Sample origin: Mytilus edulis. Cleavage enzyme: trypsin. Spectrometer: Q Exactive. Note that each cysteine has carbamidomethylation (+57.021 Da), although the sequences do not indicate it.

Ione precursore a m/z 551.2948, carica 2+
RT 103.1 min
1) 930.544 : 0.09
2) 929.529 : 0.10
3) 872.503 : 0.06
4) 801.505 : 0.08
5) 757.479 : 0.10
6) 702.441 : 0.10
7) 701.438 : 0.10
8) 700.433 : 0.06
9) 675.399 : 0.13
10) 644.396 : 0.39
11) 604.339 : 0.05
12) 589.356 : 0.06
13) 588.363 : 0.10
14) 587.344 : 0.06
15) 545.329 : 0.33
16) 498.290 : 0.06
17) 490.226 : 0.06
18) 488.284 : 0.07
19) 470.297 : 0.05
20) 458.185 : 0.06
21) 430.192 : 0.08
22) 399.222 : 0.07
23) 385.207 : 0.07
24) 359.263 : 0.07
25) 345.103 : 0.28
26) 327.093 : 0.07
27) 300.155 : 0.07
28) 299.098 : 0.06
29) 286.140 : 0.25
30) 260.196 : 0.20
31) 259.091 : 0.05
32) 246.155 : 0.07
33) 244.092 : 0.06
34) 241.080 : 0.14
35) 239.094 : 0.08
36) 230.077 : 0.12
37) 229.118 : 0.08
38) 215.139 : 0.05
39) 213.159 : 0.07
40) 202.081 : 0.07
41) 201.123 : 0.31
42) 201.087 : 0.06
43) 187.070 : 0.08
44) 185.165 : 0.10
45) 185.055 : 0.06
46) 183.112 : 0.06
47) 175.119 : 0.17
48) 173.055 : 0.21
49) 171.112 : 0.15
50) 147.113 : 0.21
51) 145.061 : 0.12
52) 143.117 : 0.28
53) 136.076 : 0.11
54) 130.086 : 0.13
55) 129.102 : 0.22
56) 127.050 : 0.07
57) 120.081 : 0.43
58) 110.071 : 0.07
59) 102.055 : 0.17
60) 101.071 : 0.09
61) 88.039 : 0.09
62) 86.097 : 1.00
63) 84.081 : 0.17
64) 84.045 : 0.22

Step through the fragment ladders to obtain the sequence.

Precursor m/z 551.2948, charge 2+, neutral mass 1100.575 Da.

With water plus a proton (19.018) as the starting point, the y ladder from the C-terminus reads:
y1 147.113: +128.095 = K
y2 260.196: +113.083 = L/I
y3 359.263: +99.067 = V
y? 545.329: +186.066 = a gap, perhaps W, or A + D, or E + G
y? 644.396: +99.067 = V
y? 757.479: +113.083 = L/I
y? 872.503: +115.024 = D
y? 929.529: +57.026 = G
Delta (MH+ - last y): 172.05 = a gap, perhaps D + G

b ladder as read from the N-terminus, with a proton (1.007) as the base:
b2 173.055: +172.048 = a gap, perhaps D + G
b3 230.077: +57.022 = G
b4 345.103: +115.026 = D
b5 458.185: +113.082 = L/I

These steps get as far as [gap 172.048]GDLV[gap 186.066]VLK, leaving the gaps open. Leu and Ile weigh the same, so both are written L.

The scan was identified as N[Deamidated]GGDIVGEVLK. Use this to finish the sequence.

172.048: N[Deamidated]G, 172.048 by calculation
186.066: GE, 186.064 by calculation
Peptide mass: 1100.571 Da (calculated).

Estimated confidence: almost certain
What each peak is: 84.045 = E-H2O immonium | 84.081 = K-NH3 immonium | 86.097 = L/I immonium | 88.039 = a1 | 102.055 = E immonium | 129.102 = y1-H2O | 130.086 = y1-NH3 | 145.061 = a2 | 147.113 = y1 | 173.055 = b2 | 185.165 = IV-CO internal | 187.070 = GE internal | 201.123 = DI-CO internal | 202.081 = a3 | 213.159 = IV internal | 229.118 = DI internal | 230.077 = b3 | 260.196 = y2 | 286.140 = GDI internal | 327.093 = b4-H2O | 345.103 = b4 | 359.263 = y3 | 385.207 = GDIV internal | 399.222 = IVGE internal | 430.192 = a5 | 458.185 = b5 | 470.297 = y4-H2O | 545.329 = y5 | 644.396 = y6 | 757.479 = y7 | 872.503 = y8 | 929.529 = y9